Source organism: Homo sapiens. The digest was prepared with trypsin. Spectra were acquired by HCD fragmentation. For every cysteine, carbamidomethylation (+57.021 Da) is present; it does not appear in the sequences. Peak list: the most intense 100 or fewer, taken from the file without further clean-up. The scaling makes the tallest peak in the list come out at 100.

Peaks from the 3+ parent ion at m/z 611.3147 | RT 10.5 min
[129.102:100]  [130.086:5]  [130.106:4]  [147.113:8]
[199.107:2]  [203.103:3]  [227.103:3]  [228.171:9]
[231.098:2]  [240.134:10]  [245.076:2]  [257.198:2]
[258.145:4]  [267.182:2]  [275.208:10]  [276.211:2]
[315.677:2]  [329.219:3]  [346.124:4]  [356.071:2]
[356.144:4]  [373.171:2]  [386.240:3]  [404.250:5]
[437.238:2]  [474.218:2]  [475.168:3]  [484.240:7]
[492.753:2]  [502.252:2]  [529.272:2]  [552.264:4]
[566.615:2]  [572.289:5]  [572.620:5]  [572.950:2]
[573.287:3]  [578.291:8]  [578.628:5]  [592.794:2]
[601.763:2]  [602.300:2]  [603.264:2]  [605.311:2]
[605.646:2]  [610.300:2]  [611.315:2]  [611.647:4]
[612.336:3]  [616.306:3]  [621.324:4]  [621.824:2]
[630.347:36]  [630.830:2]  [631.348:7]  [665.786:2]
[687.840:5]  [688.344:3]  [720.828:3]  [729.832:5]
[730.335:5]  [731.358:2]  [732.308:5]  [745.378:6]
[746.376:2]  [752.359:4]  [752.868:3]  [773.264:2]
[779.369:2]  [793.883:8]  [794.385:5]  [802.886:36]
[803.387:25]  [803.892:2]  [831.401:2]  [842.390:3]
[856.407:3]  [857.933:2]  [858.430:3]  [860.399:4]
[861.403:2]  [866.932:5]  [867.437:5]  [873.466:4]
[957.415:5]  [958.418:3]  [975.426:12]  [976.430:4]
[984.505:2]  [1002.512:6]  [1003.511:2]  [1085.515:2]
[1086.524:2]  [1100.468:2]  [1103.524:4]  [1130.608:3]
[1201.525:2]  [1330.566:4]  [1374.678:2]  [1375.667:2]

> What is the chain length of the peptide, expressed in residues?
It has 15 residues.

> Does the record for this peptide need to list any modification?
No modification to report.

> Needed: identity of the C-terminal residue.
That is lysine (K).

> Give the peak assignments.
147.113 [y1 +K], 275.208 [y2 +K], 404.250 [y3 +E], 630.347 [y5 +PE], 315.677 [y5++], 745.378 [y6 +D], 873.466 [y7 +K], 437.238 [y7++], 1002.512 [y8 +E], 1130.608 [y9 +K], 1374.678 [y11 +DE], 687.840 [y11++], 752.359 [y12++ +E], 802.886 [y13++ +T], 866.932 [y14++ +K], 578.291 [y14+++], 228.171 [b2 +VK], 329.219 [b3 +T], 779.369 [b13++], 129.102 [y1-H2O], 130.086 [y1-NH3], 257.198 [y2-H2O], 386.240 [y3-H2O], 258.145 [y4-H2O++], 984.505 [y8-H2O], 492.753 [y8-H2O++], 621.324 [y10-H2O++], 793.883 [y13-H2O++], 857.933 [y14-H2O++], 592.794 [b10-H2O++], 605.311 [parent-H2O+++], 611.315 [parent+++], 199.107 [int PE-CO], 203.103 [int TE-CO], 227.103 [int PE], 231.098 [int TE], 245.076 [int ED], 346.124 [int TED], 356.144 [int PEE], 373.171 [int DEK], 474.218 [int KTED], 475.168 [int TEDE], 484.240 [int PEEK], 130.106 [y1-H2O M+1], 276.211 [y2 M+1], 578.628 [y14+++ M+1], 605.646 [parent-H2O+++ M+1], 611.647 [parent+++ M+1], 621.824 [y10-H2O++ M+1], 631.348 [y5 M+1], 688.344 [y11++ M+1], 746.376 [y6 M+1], 752.868 [y12++ M+1], 794.385 [y13-H2O++ M+1], 803.387 [y13++ M+1], 803.892 [y13++ M+2], 858.430 [y14-H2O++ M+1], 867.437 [y14++ M+1], 1003.511 [y8 M+1]

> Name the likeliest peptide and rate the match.
1) VKTEDEKEKDPEEKK (confident)